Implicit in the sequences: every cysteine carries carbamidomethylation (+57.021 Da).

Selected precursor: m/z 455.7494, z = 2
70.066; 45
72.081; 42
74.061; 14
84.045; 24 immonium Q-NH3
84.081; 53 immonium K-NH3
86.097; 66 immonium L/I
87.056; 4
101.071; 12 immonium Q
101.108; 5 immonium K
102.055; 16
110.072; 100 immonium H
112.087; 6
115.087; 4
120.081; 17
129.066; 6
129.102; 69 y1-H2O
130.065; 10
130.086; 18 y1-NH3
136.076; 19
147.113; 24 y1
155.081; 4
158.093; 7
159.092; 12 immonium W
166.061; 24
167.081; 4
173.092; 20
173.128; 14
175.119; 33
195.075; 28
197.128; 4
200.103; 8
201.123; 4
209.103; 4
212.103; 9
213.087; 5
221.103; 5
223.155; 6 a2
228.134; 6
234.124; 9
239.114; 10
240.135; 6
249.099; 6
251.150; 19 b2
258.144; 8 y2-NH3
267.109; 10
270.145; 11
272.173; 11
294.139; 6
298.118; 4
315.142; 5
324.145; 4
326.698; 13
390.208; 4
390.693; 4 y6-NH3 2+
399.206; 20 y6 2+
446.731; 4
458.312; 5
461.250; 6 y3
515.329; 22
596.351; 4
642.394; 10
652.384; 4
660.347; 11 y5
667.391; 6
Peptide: IHAQWQK
Assignment confidence: 98%
Modifications: none
Precursor error: +2.4 ppm
Intensity explained: 47%
Protein: Hydroxymethylglutaryl-CoA synthase, cytoplasmic (HMGCS1, Q01581)
Protein positions: 240-246
Organism: Homo sapiens

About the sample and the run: The material is from Homo sapiens. The study examines how stable lentiviral overexpression of HDAC5 changes the proteome of four urothelial carcinoma cell lines (RT112, VM-Cub-1, SW1710, UM-UC-3), each compared with its vector-only control. A benign immortalized urothelial cell line (HBLAK) with vector only was included as a non-cancerous reference. Sample details: strain: UM-UC-3; material: cultured cells; genotype: HDAC5 overexpression (lentiviral); health: urothelial carcinoma; medium: DMEM GlutaMAX with 10% fetal calf serum. The protease here was trypsin. Recorded with HCD fragmentation (instrument: Q Exactive).